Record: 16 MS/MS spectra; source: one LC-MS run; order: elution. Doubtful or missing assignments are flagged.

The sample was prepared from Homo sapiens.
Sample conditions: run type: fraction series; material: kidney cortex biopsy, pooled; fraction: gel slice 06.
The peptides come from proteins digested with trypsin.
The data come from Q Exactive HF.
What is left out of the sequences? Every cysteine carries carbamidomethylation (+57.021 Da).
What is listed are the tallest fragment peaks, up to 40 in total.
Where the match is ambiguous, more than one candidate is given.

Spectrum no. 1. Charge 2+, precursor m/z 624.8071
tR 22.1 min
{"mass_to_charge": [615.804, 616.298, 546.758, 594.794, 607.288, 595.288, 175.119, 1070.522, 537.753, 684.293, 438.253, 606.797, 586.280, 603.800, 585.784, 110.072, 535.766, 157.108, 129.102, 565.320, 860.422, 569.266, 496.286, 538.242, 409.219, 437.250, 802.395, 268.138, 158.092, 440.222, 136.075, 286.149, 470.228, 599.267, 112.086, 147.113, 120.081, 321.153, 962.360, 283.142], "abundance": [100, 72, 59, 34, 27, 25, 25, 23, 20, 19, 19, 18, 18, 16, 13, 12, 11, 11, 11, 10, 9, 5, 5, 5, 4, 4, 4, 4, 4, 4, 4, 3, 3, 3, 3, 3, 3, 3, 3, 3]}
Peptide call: RGPEEDRFSR
P(correct): 99%
Mass error: -0.8 ppm
Matched intensity: 55%
Identified fragments: 175.119 y1 | 409.219 y3 | 565.320 y4 | 546.758 y9²⁺ | 440.222 b4 | 569.266 b5 | 684.293 b6 | 537.753 b9²⁺ | 157.108 y1-H2O | 158.092 y1-NH3 | 538.242 y9-NH3²⁺ | 615.804 parent-H2O²⁺ | 616.298 parent-NH3²⁺ | 112.086 immonium R-NH3 | 120.081 immonium F

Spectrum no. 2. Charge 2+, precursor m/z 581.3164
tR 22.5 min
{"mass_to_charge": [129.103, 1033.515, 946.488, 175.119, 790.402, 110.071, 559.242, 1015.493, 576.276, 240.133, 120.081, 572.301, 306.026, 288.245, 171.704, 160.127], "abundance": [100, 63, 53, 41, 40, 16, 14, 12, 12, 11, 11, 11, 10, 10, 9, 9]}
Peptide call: KSGVTIQESGR
P(correct): 99%
Mass error: +2.8 ppm
Matched intensity: 55%
Identified fragments: 175.119 y1 | 576.276 y5 | 790.402 y7 | 946.488 y9 | 1033.515 y10 | 559.242 y5-NH3 | 572.301 parent-H2O²⁺

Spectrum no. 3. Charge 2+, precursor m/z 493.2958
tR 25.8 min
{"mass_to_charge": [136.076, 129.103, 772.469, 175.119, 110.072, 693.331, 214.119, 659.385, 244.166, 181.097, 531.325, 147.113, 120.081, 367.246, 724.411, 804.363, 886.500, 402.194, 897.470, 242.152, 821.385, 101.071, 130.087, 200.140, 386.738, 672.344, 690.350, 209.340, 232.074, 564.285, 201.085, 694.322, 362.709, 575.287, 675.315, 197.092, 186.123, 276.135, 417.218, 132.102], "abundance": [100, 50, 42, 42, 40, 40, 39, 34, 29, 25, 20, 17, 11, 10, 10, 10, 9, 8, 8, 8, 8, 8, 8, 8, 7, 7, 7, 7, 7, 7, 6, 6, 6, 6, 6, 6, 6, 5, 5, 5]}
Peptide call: VNLQEVKR
P(correct): 99%
Mass error: +5.5 ppm
Matched intensity: 30%
Identified fragments: 175.119 y1 | 531.325 y4 | 659.385 y5 | 772.469 y6 | 386.738 y6²⁺ | 214.119 b2 | 197.092 b2-NH3 | 186.123 a2 | 101.071 immonium Q

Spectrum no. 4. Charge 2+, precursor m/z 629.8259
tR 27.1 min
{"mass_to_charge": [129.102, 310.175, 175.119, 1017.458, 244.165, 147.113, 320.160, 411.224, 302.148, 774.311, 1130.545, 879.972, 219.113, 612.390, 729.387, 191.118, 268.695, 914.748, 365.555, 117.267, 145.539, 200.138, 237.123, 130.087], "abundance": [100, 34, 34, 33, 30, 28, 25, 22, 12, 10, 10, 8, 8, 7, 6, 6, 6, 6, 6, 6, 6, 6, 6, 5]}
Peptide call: KIGACELNEPK
P(correct): 99%
Mass error: -1.2 ppm
Matched intensity: 51%
Identified fragments: 147.113 y1 | 244.165 y2 | 729.387 y6 | 1017.458 y9 | 1130.545 y10 | 129.102 y1-H2O | 130.087 y1-NH3

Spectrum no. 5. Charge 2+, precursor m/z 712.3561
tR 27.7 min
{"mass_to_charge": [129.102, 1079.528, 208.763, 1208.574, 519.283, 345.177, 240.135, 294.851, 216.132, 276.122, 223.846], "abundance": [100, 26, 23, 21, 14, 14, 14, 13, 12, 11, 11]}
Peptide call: SKESGSTLDLSGSR
P(correct): 60%
Next best: something else (confidence 40%)
Identified fragments: 519.283 y5 | 1079.528 y11 | 1208.574 y12 | 216.132 b2 | 345.177 b3

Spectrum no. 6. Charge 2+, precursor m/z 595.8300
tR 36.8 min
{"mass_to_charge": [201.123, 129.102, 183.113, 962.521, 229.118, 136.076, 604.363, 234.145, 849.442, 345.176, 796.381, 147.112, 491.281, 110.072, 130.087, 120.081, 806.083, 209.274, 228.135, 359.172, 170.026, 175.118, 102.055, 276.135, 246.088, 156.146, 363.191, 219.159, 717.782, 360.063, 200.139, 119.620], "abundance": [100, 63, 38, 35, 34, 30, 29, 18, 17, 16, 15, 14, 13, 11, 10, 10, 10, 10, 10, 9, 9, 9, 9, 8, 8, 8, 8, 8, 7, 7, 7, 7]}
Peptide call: EVLNMLKESK
P(correct): 90%
Mass error: +6.5 ppm
Matched intensity: 68%
Identified fragments: 147.112 y1 | 234.145 y2 | 363.191 y3 | 491.281 y4 | 604.363 y5 | 849.442 y7 | 962.521 y8 | 229.118 b2 | 129.102 y1-H2O | 130.087 y1-NH3 | 345.176 y3-H2O | 102.055 a1 | 201.123 a2 | 200.139 internal LN-CO | 228.135 internal LN | 246.088 internal NM | 359.172 internal LNM

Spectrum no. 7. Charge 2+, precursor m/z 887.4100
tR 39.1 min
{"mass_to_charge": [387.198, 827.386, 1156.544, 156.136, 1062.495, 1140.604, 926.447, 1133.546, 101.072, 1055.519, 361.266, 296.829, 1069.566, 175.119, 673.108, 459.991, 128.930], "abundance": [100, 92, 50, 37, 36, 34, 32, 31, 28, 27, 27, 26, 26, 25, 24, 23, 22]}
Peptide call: TTSEAQTEVPLDDPDR
P(correct): 90%
Mass error: -0.6 ppm
Matched intensity: 55%
Identified fragments: 175.119 y1 | 387.198 y3 | 827.386 y7 | 926.447 y8 | 1055.519 y9 | 1156.544 y10 | 101.072 immonium Q

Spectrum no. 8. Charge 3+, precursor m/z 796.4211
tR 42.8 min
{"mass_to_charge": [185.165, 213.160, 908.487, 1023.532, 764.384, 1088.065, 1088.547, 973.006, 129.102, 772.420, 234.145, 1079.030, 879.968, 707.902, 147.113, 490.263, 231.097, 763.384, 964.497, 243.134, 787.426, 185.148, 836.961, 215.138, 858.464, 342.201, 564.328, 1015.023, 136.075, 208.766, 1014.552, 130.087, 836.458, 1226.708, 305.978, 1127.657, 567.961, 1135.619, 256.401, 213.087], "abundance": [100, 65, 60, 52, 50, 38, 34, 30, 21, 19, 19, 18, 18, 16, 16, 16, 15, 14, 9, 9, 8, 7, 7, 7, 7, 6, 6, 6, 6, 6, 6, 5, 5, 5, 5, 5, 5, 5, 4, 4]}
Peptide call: VLETEGSQESTVIRAPSLGAQSK
P(correct): 99%
Mass error: +3.1 ppm
Matched intensity: 82%
Identified fragments: 147.113 y1 | 234.145 y2 | 490.263 y5 | 787.426 y8 | 858.464 y9 | 1014.552 y10 | 1127.657 y11 | 564.328 y11²⁺ | 1226.708 y12 | 707.902 y14²⁺ | 772.420 y15²⁺ | 836.458 y16²⁺ | 879.968 y17²⁺ | 908.487 y18²⁺ | 973.006 y19²⁺ | 1023.532 y20²⁺ | 1088.065 y21²⁺ | 213.160 b2 | 342.201 b3 | 129.102 y1-H2O | 130.087 y1-NH3 | 964.497 y19-NH3²⁺ | 1015.023 y20-NH3²⁺ | 1079.030 y21-H2O²⁺ | 185.165 a2 | 213.087 internal ET-H2O | 215.138 internal LE-CO | 231.097 internal ET | 243.134 internal LE | 836.961 y16²⁺ 13C

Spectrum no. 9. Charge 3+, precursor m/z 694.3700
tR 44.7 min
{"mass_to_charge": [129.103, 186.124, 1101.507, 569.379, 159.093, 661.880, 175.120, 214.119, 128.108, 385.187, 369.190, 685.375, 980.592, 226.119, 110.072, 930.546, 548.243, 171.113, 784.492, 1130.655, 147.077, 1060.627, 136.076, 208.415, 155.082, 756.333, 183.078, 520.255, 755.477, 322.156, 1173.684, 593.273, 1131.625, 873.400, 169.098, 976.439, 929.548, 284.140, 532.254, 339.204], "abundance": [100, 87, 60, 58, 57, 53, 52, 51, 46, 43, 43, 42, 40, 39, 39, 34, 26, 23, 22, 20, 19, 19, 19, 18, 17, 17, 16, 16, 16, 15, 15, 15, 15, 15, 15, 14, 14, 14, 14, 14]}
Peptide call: LSNGRTEDVEPQSVPLLAR
P(correct): 90%
Mass error: -1.5 ppm
Matched intensity: 19%
Identified fragments: 175.120 y1 | 569.379 y5 | 755.477 y7 | 980.592 y9 | 873.400 b8 | 1101.507 b10

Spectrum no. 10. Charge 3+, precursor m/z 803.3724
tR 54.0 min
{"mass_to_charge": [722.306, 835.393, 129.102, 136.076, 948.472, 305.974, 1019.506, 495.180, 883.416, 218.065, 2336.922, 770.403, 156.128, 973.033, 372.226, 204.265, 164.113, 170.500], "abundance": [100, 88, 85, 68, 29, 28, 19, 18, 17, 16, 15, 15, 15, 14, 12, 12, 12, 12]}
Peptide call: AKYESDM[+15.9949]VTGGYAALINLCCR
P(correct): 90%
Mass error: -0.7 ppm
Matched intensity: 56%
Identified fragments: 495.180 y3 | 722.306 y5 | 835.393 y6 | 948.472 y7 | 1019.506 y8 | 136.076 immonium Y

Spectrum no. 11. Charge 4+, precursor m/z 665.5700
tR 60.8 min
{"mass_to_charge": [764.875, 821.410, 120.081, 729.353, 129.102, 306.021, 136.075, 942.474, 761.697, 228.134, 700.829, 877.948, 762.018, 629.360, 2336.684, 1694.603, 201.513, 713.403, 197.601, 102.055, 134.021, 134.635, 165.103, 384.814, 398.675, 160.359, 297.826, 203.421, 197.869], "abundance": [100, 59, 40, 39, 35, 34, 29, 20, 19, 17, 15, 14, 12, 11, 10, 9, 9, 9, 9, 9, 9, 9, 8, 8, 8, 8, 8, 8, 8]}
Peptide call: GGLMQCEELIAYLRDESEFRDK
P(correct): 90%
Mass error: +3.4 ppm
Matched intensity: 63%
Identified fragments: 729.353 y11²⁺ | 764.875 y12²⁺ | 821.410 y13²⁺ | 877.948 y14²⁺ | 942.474 y15²⁺ | 228.134 b3 | 129.102 y1-H2O | 102.055 immonium E | 120.081 immonium F | 136.075 immonium Y

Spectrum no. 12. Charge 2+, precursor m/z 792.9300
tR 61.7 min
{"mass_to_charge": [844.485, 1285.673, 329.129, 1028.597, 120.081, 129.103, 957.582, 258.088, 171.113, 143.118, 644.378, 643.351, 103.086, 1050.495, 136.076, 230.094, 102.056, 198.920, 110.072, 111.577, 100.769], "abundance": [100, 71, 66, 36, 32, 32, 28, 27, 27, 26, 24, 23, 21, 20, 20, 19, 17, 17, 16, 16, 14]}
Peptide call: GLEPCAISIEVLGAR
P(correct): 90%
Mass error: +7.1 ppm
Matched intensity: 64%
Identified fragments: 644.378 y6 | 844.485 y8 | 957.582 y9 | 1028.597 y10 | 1285.673 y12 | 643.351 y12²⁺ | 171.113 b2 | 143.118 a2 | 329.129 internal PCA | 102.056 immonium E

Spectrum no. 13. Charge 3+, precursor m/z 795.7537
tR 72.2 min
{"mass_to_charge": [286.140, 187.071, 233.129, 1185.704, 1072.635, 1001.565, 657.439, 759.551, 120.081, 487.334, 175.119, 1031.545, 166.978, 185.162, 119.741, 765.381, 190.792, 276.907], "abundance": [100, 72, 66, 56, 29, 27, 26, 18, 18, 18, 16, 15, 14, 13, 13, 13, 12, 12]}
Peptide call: DAVVASEDQEGVIANMVAVALKR
P(correct): 90%
Mass error: +1.0 ppm
Matched intensity: 59%
Identified fragments: 175.119 y1 | 487.334 y4 | 657.439 y6 | 1072.635 y10 | 1185.704 y11 | 187.071 b2 | 286.140 b3

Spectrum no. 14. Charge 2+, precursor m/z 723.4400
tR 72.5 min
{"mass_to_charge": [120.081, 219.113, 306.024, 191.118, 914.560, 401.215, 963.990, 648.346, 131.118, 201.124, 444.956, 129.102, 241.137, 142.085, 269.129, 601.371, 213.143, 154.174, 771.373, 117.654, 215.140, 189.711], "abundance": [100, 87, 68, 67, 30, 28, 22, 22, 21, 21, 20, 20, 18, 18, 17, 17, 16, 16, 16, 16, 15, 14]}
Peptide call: AFVTLTVLNILNK
P(correct): 90%
Mass error: +0.1 ppm
Matched intensity: 57%
Identified fragments: 601.371 y5 | 914.560 y8 | 219.113 b2 | 129.102 y1-H2O | 401.215 b4-H2O | 191.118 a2 | 201.124 internal VT | 215.140 internal TL | 120.081 immonium F

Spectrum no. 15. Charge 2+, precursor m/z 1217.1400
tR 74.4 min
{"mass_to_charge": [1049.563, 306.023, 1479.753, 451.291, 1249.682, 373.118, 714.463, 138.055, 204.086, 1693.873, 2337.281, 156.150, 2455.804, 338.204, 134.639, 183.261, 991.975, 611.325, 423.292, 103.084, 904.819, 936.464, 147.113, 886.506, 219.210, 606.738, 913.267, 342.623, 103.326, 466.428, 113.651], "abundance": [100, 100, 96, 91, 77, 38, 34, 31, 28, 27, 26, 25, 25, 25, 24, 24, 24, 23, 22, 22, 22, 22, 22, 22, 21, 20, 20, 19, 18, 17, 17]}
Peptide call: [-17.0265]-QLLLCETLTETVYGDRGQLIK
P(correct): 90%
Mass error: +1.4 ppm
Matched intensity: 54%
Identified fragments: 147.113 y1 | 714.463 y6 | 886.506 y8 | 1049.563 y9 | 1249.682 y11 | 1479.753 y13 | 1693.873 y15 | 991.975 y17²⁺ | 338.204 b3 | 451.291 b4 | 611.325 b5 | 936.464 b8-H2O | 423.292 a4

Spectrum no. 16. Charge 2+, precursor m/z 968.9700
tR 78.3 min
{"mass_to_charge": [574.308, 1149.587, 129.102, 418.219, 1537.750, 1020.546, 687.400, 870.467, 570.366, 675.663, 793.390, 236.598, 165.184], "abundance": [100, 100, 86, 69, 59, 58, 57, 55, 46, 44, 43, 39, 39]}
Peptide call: GVNECDIESFVLGVWGR
P(correct): 90%
Mass error: +5.4 ppm
Matched intensity: 66%
Identified fragments: 418.219 y3 | 574.308 y5 | 687.400 y6 | 1020.546 y9 | 1149.587 y10 | 1537.750 y13 | 129.102 a2